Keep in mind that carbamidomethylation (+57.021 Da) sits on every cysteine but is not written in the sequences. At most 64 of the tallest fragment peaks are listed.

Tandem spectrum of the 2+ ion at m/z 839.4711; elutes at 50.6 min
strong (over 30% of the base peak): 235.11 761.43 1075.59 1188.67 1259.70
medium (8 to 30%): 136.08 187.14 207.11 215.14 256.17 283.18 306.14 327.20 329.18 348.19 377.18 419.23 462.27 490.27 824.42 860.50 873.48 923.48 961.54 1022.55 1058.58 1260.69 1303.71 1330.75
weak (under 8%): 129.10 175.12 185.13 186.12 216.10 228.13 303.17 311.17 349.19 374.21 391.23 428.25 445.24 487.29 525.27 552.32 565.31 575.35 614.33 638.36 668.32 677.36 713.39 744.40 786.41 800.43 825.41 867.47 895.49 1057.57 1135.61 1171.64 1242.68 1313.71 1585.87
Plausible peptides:
* YAIAALNTVPVGGLYR: 0.99
Elemental formula: C78H124N20O21
Theoretical neutral mass: 1676.9250 Da
Precursor mass error: +1.6 ppm
Intensity explained: 67%
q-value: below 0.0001
Order not shown by the fragments: Y1-A2, P10-V11, G12-Y15
Labelled peaks:
y1	175.12
y5	565.31
y7	761.43
y8	860.50
y9	961.54
y10	1075.59
y11	1188.67
y12	1259.70
y13	1330.75
b2	235.11
b3	348.19
b4	419.23
b5	490.27
y7-NH3	744.40
y10-H2O	1057.57
y11-NH3	1171.64
y12-NH3	1242.68
y13-NH3	1313.71
b8-H2O	800.43
a2	207.11
a4	391.23
a5	462.27
internal AI	185.13
internal LN	228.13
internal AIA	256.17
internal PVGG	311.17
internal AIAA	327.20
immonium Y	136.08
Apparently also in the isolation window: NTLVVQEFPGKPAYVPVPYLER/3 at m/z 839.46, with b2 216.10, b3 329.18, b4 428.25, y5 677.36, y7 873.48, y9 1135.61, y11 1303.71, y14 1585.87

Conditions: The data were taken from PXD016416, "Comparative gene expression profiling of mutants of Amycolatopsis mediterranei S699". Species of origin: Amycolatopsis mediterranei S699. Sample conditions: material: cells. Proteins were subjected to digestion with trypsin. Instrument | Q Exactive.